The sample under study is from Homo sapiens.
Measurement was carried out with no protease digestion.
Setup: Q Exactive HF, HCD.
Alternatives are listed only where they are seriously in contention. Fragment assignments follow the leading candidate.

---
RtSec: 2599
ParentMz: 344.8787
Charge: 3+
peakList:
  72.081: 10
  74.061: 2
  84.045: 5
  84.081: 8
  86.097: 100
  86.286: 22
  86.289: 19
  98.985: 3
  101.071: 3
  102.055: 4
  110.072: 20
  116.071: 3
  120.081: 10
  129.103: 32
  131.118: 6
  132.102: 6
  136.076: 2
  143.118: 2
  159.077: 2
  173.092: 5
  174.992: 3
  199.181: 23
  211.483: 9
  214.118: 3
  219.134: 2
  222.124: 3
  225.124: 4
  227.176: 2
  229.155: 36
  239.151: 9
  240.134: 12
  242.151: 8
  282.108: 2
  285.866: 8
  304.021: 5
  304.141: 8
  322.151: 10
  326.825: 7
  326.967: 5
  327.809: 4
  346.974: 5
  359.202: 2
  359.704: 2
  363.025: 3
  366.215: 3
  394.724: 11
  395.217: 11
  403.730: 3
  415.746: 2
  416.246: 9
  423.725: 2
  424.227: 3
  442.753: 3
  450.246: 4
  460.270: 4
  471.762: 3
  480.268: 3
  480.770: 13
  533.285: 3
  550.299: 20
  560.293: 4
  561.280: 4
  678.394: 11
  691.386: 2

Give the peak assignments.
84.045 → Imm-Q-NH3
84.081 → Imm-K-NH3
86.097 → Imm-L/I
101.071 → Imm-Q
110.072 → Imm-H
132.102 → y(1)
199.181 → a(2)
227.176 → b(2)
229.155 → y(2)
242.151 → internal IQ
304.141 → internal PSH-H2O
322.151 → internal PSH
366.215 → y(3)
394.724 → y(7)-H2O++
395.217 → y(7)-NH3++
403.730 → y(7)++
442.753 → b(8)-NH3++
450.246 → internal KPSH
460.270 → y(8)++
550.299 → y(5)
678.394 → y(6)

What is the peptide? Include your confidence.
1. LIQKPSHPL, probability 99%

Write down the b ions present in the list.
b2.

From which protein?
Probable E3 ubiquitin-protein ligase HECTD4 (HECTD4, Q9Y4D8), residues 1034 to 1042.

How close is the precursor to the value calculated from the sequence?
By calculation the m/z is 344.8782, which means an error of +1.5 ppm.

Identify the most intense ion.
The ion observed at m/z 86.097 is Imm-L/I. It represents the immonium ion of leucine or isoleucine.